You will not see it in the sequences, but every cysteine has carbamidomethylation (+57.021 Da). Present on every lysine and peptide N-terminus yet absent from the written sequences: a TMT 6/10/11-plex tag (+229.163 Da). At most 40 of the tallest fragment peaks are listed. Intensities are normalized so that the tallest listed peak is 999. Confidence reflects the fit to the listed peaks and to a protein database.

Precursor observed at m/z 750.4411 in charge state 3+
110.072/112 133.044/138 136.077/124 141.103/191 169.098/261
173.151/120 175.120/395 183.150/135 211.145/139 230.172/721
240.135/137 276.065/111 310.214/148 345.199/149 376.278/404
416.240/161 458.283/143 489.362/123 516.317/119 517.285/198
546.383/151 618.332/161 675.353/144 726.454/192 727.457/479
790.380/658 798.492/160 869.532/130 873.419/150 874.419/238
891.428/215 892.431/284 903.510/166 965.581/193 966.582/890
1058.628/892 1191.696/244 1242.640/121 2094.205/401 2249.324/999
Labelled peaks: {"imm Y": 136.077, "cleaved tag": 230.172, "y1": 376.278, "b2": 458.283, "y2": 489.362, "y3": 546.383, "y7": 966.582, "b6": 1058.628, "y9": 1191.696, "parent": 2249.324}
Assignment: LDAGKDPQSYGIGLK
Match confidence: highly likely, 90%
PTMs: only the fixed ones | Formula: C93[13C]12H172N21[15N]3O29 | Mass error: -0.9 ppm | Intensity explained: 43% | From protein: Electron transfer flavoprotein-ubiquinone oxidoreductase (fixC, Q0KC07) | Position in protein: 212-226 | Residues the ladder does not order: L1-D2, A3-D6, P7-Q8, S9-I12

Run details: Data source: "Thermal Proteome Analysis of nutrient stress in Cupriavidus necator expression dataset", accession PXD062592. Material from Cupriavidus necator H16 was analysed. The study examines how Cupriavidus necator H16 responds to nitrogen limitation, which induces PHA bioplastic production. Cells were grown 48 h in minimal gluconate medium with full or limited ammonium. They were compared by expression proteomics and by TMT-labelled thermal proteome profiling of intact cells across a heat gradient. Protease: trypsin. Instrument = Q Exactive. The peak lists were processed by MaxQuant, which moves fragments of known charge to their 1+ m/z.